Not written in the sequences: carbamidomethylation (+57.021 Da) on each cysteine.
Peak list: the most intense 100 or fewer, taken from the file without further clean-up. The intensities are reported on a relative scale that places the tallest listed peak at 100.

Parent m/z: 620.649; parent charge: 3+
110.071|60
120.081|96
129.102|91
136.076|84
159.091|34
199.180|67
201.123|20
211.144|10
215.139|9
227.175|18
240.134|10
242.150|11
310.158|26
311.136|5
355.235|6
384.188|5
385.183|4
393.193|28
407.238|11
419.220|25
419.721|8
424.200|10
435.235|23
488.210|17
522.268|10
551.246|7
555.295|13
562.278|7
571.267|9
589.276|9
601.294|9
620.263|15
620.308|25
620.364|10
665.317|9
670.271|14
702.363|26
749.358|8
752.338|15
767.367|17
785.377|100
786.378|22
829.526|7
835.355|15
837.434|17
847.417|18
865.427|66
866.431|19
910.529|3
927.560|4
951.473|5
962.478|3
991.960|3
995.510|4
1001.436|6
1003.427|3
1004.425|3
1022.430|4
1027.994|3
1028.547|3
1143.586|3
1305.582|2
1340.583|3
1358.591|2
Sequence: ISK(bio)FYPIPSLHSTGS
How sure: highly likely, 90%
Theoretical neutral mass: 1858.9288 Da; Bonds covered: 8 of 14; Source protein: STE20-like serine/threonine-protein kinase (SLK, Q9H2G2); Position in protein: 1221-1235
What each peak is:
* 488.210 = y(5)
* 601.294 = y(6)
* 785.377 = y(8)
* 393.193 = y(8)^2
* 995.510 = y(10)
* 201.123 = b(2)
* 555.295 = b(3)
* 702.363 = b(4)
* 865.427 = b(5)
* 962.478 = b(6)
* 767.367 = y(8)-H2O
* 384.188 = y(8)-H2O^2
* 847.417 = b(5)-H2O
* 837.434 = a(5)
* 211.144 = PI internal
* 311.136 = FY internal
* 435.235 = PSLH internal
* 522.268 = PSLHS internal
* 571.267 = SK(bio)F-H2O internal
* 589.276 = SK(bio)F internal
* 752.338 = SK(bio)FY internal
* 110.071 = imm H
* 120.081 = imm F
* 136.076 = imm Y
* 786.378 = y(8) 13C
* 866.431 = b(5) 13C

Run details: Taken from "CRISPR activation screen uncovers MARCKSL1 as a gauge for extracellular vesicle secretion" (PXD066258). The sample was obtained from Homo sapiens. The peptides result from digestion with trypsin. The data were collected using HCD fragmentation.